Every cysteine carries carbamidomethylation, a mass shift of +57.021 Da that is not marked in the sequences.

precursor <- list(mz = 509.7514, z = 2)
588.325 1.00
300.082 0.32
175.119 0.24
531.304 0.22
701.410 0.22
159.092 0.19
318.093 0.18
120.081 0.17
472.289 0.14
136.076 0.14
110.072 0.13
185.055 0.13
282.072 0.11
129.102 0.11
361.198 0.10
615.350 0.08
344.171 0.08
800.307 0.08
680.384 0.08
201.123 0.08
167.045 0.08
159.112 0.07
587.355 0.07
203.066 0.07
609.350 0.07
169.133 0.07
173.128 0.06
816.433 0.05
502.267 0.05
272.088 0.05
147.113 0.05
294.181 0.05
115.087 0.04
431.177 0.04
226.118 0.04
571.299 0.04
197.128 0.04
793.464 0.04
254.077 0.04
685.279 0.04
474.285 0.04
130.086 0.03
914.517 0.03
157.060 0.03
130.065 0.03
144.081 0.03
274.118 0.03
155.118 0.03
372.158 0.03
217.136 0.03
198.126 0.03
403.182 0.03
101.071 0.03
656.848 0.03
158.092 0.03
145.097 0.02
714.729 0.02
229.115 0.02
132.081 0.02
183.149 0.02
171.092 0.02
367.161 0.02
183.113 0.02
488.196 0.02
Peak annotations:
158.092 → y1-17
159.092 → imm(W)
175.119 → y1
185.055 → b2-18
203.066 → b2
300.082 → b3-18
318.093 → b3
344.171 → y2-17
361.198 → y2
403.182 → a4
431.177 → b4
474.285 → y3
488.196 → b5
531.304 → y4
571.299 → y5-17
588.325 → y5
701.410 → y6
816.433 → y7
Sequence: (fo)-SSDLGGLWR
Match probability: 0.90
Modified residues: formylation on the N-terminus
Molecular formula: C44H67N13O15
Monoisotopic mass: 1017.4880 Da
Precursor mass error: +0.3 ppm
Matched intensity: 54%
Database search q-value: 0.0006
Protein match: Flavin-containing monooxygenase 1 (Fmo1, P50285)
Position in protein: 34-42
Protein's organism: Mus musculus

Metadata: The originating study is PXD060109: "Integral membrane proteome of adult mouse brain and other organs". The specimen is from Mus musculus. Experimental condition: genotype: wild type; material: kidney; extract: integral membrane fraction (carbonate-extracted); time: adult. The sample was digested using trypsin.